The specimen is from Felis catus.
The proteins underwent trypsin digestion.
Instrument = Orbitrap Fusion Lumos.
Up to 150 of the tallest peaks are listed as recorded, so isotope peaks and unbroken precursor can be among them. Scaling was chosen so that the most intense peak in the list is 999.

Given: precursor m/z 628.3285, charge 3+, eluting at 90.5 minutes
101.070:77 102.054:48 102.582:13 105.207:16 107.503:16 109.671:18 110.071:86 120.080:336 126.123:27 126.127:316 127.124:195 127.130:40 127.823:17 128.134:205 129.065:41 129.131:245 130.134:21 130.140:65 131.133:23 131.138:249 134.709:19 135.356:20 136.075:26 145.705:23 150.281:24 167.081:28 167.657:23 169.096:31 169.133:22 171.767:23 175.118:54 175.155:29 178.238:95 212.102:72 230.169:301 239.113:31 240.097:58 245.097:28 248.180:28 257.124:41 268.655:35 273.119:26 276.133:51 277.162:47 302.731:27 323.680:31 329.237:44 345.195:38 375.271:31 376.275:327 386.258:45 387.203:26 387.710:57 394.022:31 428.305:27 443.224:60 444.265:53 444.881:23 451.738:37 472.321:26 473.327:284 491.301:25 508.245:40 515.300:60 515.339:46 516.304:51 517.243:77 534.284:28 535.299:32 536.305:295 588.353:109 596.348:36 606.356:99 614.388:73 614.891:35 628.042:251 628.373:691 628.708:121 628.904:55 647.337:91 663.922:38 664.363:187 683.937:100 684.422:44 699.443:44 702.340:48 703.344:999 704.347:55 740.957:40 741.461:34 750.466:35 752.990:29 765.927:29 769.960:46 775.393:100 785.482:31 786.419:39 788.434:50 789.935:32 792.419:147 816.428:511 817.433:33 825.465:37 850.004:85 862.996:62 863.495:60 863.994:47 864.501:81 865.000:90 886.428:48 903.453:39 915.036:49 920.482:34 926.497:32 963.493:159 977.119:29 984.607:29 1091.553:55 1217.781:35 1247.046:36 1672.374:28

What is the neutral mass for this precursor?
(m/z − 1.00728) × 3 = 1881.964 Da.

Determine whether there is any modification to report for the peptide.
Yes: a TMT 6/10/11-plex tag on the N-terminus, carbamidomethylation on C11 and a TMT 6/10/11-plex tag on K12.

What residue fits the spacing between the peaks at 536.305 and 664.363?
Delta = 128.058; match: glutamine (Q) (residue mass 128.059).

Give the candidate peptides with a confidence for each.
* (+229.16)-DVSGDIFQQQC(+57.02)K(+229.16) (confident, 99%)

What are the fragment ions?
imm Q at 101.070, imm F at 120.080, tag reporter at 126.123, tag reporter at 126.127, tag reporter at 127.124, tag reporter at 127.130, tag reporter at 128.134, tag reporter at 129.131, tag reporter at 130.134, tag reporter at 130.140, tag reporter at 131.133, tag reporter at 131.138, intact tag at 230.169, internal QQ at 257.124, y2^2+ at 268.655, internal FQ at 276.133, b1 at 345.195, y1 at 376.275, b2 at 444.265, y2 at 536.305, y3-17 at 647.337, y3 at 664.363, b5 at 703.344, b5 isotope at 704.347, y4-17 at 775.393, a6 at 788.434, y4 at 792.419, b6 at 816.428, b6 isotope at 817.433, y5-17 at 903.453, y5 at 920.482, b7 at 963.493, b8 at 1091.553